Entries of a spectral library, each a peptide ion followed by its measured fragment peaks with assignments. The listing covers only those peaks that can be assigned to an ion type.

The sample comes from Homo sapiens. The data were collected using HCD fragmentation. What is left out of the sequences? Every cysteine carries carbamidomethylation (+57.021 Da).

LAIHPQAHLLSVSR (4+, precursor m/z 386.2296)
1. mz 110.072 intensity 82 H immonium
2. mz 157.134 intensity 42 a2
3. mz 158.093 intensity 5 y1-NH3
4. mz 175.120 intensity 20 y1
5. mz 181.109 intensity 4 int(AH-CO)
6. mz 185.129 intensity 10 b2
7. mz 198.125 intensity 4 int(PQ-CO)
8. mz 201.125 intensity 5 int(LS)
9. mz 209.105 intensity 7 int(AH)
10. mz 223.156 intensity 10 int(IH-CO)
11. mz 226.119 intensity 28 int(PQ)
12. mz 235.120 intensity 10 int(HP)
13. mz 245.126 intensity 14 y2-NH3
14. mz 251.151 intensity 36 int(IH)
15. mz 262.152 intensity 10 y2
16. mz 297.157 intensity 18 int(PQA)
17. mz 322.189 intensity 25 int(AIH)
18. mz 361.221 intensity 13 y3
19. mz 430.242 intensity 5 y4-H2O
20. mz 434.217 intensity 20 int(HPQA)
21. mz 434.747 intensity 5 b8^2
22. mz 435.270 intensity 5 b4
23. mz 448.253 intensity 100 y4
24. mz 547.302 intensity 17 int(PQAHL)
25. mz 554.322 intensity 23 y10^2
26. mz 561.338 intensity 82 y5
27. mz 660.384 intensity 5 b6
28. mz 674.422 intensity 40 y6
29. mz 731.425 intensity 9 b7
30. mz 811.482 intensity 19 y7
31. mz 868.476 intensity 5 b8
32. mz 882.520 intensity 36 y8
33. mz 1010.583 intensity 5 y9
Certainty: 98%

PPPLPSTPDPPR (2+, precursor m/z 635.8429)
1. mz 167.118 intensity 2 a2
2. mz 175.119 intensity 12 y1
3. mz 183.149 intensity 5 int(PL-CO)
4. mz 195.113 intensity 7 b2
5. mz 211.144 intensity 3 int(PL)
6. mz 308.197 intensity 5 int(PPL)
7. mz 351.214 intensity 4 y3-H2O
8. mz 352.198 intensity 2 y3-NH3
9. mz 369.224 intensity 100 y3
10. mz 377.255 intensity 4 a4
11. mz 405.249 intensity 11 b4
12. mz 433.720 intensity 5 y8^2
13. mz 498.220 intensity 4 int(PSTPD)
14. mz 581.304 intensity 3 y5
15. mz 587.316 intensity 20 y11^2
16. mz 769.389 intensity 2 y7
17. mz 866.435 intensity 17 y8
18. mz 902.461 intensity 30 b9
19. mz 979.514 intensity 2 y9
20. mz 1076.573 intensity 18 y10
21. mz 1173.629 intensity 2 y11
Certainty: 99%

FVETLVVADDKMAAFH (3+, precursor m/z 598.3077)
1. mz 110.073 intensity 12 H immonium
2. mz 120.082 intensity 100 F immonium
3. mz 156.078 intensity 27 y1
4. mz 185.167 intensity 7 int(LV-CO)
5. mz 187.146 intensity 13 int(TL-CO)
6. mz 201.125 intensity 5 int(VE-CO)
7. mz 213.089 intensity 13 int(ET-H2O)
8. mz 213.161 intensity 5 int(LV)
9. mz 215.141 intensity 12 int(TL)
10. mz 219.151 intensity 94 a2
11. mz 229.120 intensity 5 int(VE)
12. mz 231.099 intensity 8 int(ET)
13. mz 247.146 intensity 24 b2
14. mz 303.146 intensity 5 y2
15. mz 314.209 intensity 6 int(TLV)
16. mz 326.174 intensity 24 int(ETL-H2O)
17. mz 330.169 intensity 4 int(VET)
18. mz 344.184 intensity 16 int(ETL)
19. mz 374.185 intensity 4 y3
20. mz 443.254 intensity 12 int(VETL)
21. mz 445.224 intensity 5 y4
22. mz 503.232 intensity 4 y9^2
23. mz 552.766 intensity 9 y10^2
24. mz 576.261 intensity 5 y5
25. mz 602.298 intensity 6 y11^2
26. mz 704.361 intensity 5 y6
27. mz 709.372 intensity 5 y13^2
28. mz 773.894 intensity 6 y14^2
29. mz 819.382 intensity 4 y7
30. mz 934.413 intensity 8 y8
31. mz 1005.455 intensity 18 y9
32. mz 1104.524 intensity 18 y10
33. mz 1203.594 intensity 6 y11
Certainty: 99%